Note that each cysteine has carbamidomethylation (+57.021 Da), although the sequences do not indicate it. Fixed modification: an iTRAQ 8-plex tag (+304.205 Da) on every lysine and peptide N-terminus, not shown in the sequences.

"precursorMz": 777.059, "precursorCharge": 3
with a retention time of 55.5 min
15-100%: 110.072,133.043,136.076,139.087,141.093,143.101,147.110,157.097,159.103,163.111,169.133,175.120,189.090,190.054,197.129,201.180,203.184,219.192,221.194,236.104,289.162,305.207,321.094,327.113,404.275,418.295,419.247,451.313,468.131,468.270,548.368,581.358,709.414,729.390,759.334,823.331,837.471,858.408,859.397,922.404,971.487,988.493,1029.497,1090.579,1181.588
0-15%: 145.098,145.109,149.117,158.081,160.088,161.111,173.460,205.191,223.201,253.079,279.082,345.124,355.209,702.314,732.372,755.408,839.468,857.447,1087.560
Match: YLQQPSCLLVGTNM[Oxidation]DNR
Assignment confidence: confident
Modifications: oxidation on M14
Molecular formula: C91[13C]7H161N28[15N]O32S2
Intensity explained: 40%
Neutral mass: 2328.155 Da
Residues whose order the peaks leave open: P5-C7, G11-D15
Interpreted peaks: 175.120 is y1; 289.162 is y2; 823.331 is y7; 922.404 is y8; 468.270 is b1; 581.358 is b2; 709.414 is b3; 837.471 is b4; 1181.588 is b7; 702.314 is y6-CH4SO; 759.334 is y7-CH4SO; 858.408 is y8-CH4SO; 971.487 is y9-CH4SO; 327.113 is int. PSC-H2O; 345.124 is int. PSC; 133.043 is Imm-C(cam); 136.076 is Imm-Y

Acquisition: Source species: Sus scrofa domesticus. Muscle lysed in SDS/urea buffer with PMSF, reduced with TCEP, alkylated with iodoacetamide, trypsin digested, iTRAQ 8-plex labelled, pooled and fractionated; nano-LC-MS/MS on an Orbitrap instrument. Sample conditions: run type: fraction series; strain: Duroc x Landrace x Large White crossbred; material: longissimus dorsi skeletal muscle; multiplexed diets: control (1.31% lysine), lysine deficiency (0.83% lysine), lysine rescue, pooled reference; fraction: 8. Protease: trypsin. Run on Orbitrap Fusion, fragmented with HCD.